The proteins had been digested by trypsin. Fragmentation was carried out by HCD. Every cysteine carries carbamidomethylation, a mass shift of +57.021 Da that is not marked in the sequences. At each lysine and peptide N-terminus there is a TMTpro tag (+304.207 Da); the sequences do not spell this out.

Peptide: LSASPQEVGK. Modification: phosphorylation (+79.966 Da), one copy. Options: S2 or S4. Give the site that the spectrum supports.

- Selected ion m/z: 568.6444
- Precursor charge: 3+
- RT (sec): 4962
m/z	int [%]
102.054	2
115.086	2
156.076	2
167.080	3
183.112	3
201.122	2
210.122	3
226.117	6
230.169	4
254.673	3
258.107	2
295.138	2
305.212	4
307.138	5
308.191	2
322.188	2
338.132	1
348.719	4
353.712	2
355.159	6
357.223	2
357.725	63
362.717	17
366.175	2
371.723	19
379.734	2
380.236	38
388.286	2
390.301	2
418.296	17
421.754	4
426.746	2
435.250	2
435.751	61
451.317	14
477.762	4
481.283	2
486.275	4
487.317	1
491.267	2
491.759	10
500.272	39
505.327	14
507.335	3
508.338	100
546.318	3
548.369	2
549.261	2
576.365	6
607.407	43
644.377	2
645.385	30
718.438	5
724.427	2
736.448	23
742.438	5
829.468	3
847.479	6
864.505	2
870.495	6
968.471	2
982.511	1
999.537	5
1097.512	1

Ion(s) b2 at 505.327 and b3 at 576.365: match for S4, no match for S2. The peptide is LSAS(ph)PQEVGK; the site is S4.

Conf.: very high
Peak labels: 102.05 = imm(E), 226.12 = PQ internal, 254.67 = y2^2+, 258.11 = QE internal, 305.21 = intact tag, 355.16 = PQE internal, 390.30 = a1, 418.30 = b1, 451.32 = y1, 481.28 = y6^2+, 487.32 = b2-H2O, 505.33 = b2, 508.34 = y2, 548.37 = a3, 576.37 = b3, 607.41 = y3, 645.39 = b4-H3PO4, 718.44 = y4-H2O, 736.45 = y4, 742.44 = b5-H3PO4, 847.48 = y5-NH3, 864.51 = y5, 870.50 = b6-H3PO4, 968.47 = b6, 999.54 = b7-H3PO4, 1097.51 = b7